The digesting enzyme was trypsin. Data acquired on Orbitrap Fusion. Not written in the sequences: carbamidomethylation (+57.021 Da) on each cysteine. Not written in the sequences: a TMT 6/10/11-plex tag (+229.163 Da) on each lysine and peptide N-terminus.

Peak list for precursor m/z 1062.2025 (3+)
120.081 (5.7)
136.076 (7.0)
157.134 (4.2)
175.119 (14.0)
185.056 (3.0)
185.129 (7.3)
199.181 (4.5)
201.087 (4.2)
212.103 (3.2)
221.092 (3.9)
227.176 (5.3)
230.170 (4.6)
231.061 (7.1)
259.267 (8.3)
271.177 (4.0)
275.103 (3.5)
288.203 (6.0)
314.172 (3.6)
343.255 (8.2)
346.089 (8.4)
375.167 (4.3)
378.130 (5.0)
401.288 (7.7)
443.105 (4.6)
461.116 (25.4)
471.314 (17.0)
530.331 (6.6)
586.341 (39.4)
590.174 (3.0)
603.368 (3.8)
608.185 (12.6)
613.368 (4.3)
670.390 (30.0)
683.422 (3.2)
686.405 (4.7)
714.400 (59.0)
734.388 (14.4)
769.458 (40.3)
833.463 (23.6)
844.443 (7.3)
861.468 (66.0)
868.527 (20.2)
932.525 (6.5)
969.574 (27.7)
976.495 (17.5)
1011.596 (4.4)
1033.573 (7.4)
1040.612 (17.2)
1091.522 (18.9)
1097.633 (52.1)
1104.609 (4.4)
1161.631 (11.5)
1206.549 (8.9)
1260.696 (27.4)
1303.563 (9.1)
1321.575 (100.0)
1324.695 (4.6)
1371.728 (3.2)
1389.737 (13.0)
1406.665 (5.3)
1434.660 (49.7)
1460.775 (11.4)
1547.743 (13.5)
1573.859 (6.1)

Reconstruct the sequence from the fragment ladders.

At charge 3+, a precursor m/z of 1062.2025 gives a neutral mass of 3183.586 Da.

y ions read from the C-terminal end; the starting point is water plus a proton (19.018):
y1 175.119: +156.101 = R
y2 288.203: +113.084 = L/I
y3 401.288: +113.085 = L/I
y4 530.331: +129.043 = E
y6 734.388: +204.057 = a mass that would fit G + M(+15.99)
y7 833.463: +99.075 = V
y8 932.525: +99.062 = V
y9 1033.573: +101.048 = T
y10 1104.609: +71.036 = A
y11 1161.631: +57.022 = G
y12 1324.695: +163.064 = Y
What remains between the final y ion and the whole peptide (MH+)? 1859.90 = a gap that this step does not resolve

b fragments, read from the N-terminus, starting with one proton (1.007):
b1 343.255: +342.248 = L/I with the terminal +229.16
b2 471.314: +128.059 = Q
b3 586.341: +115.027 = D
b4 714.400: +128.059 = Q
b5 861.468: +147.068 = F
b6 976.495: +115.027 = tentatively D
b7 1091.522: +115.027 = D
b8 1206.549: +115.027 = D
b9 1321.575: +115.026 = D
b10 1434.660: +113.085 = L/I
b11 1547.743: +113.083 = L/I

From b 1547.743, y 1324.695 and the neutral mass: 313.16 = a gap that this step does not resolve

Putting the steps together: LQDQF<115.027>DDDLL<313.16>YGATVV<204.057>ELLR. This is not a full sequence. Any L could be I.

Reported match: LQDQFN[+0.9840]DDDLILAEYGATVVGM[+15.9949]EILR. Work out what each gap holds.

- N[+0.9840]: calculated 115.027, observed 115.027
- LAE: calculated 313.164, observed 313.16
- GM[+15.9949]: calculated 204.057, observed 204.057
Calculated mass 3183.585 Da; observed 3183.586 Da.

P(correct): 0.99
Annotated peaks: 120.081 (imm. F), 136.076 (imm. Y), 157.134 (internal-LA-CO), 175.119 (y1), 185.129 (internal-LA), 199.181 (internal-LI-CO), 201.087 (internal-AE), 221.092 (internal-YG), 227.176 (internal-LI), 230.170 (intact tag), 231.061 (internal-N[+0.9840]D), 271.177 (y2-NH3), 288.203 (y2), 314.172 (internal-LAE), 343.255 (b1), 346.089 (internal-N[+0.9840]DD), 378.130 (internal-FN[+0.9840]D), 401.288 (y3), 461.116 (internal-N[+0.9840]DDD), 471.314 (b2), 530.331 (y4), 586.341 (b3), 613.368 (y5-CH4SO), 670.390 (y6-CH4SO), 686.405 (a4), 714.400 (b4), 734.388 (y6), 769.458 (y7-CH4SO), 833.463 (y7), 844.443 (b5-NH3), 861.468 (b5), 868.527 (y8-CH4SO), 932.525 (y8), 969.574 (y9-CH4SO), 976.495 (b6), 1033.573 (y9), 1040.612 (y10-CH4SO), 1091.522 (b7), 1097.633 (y11-CH4SO), 1104.609 (y10), 1161.631 (y11), 1206.549 (b8), 1260.696 (y12-CH4SO), 1303.563 (b9-H2O), 1321.575 (b9), 1324.695 (y12), 1389.737 (y13-CH4SO), 1406.665 (a10), 1434.660 (b10), 1460.775 (y14-CH4SO), 1547.743 (b11), 1573.859 (y15-CH4SO)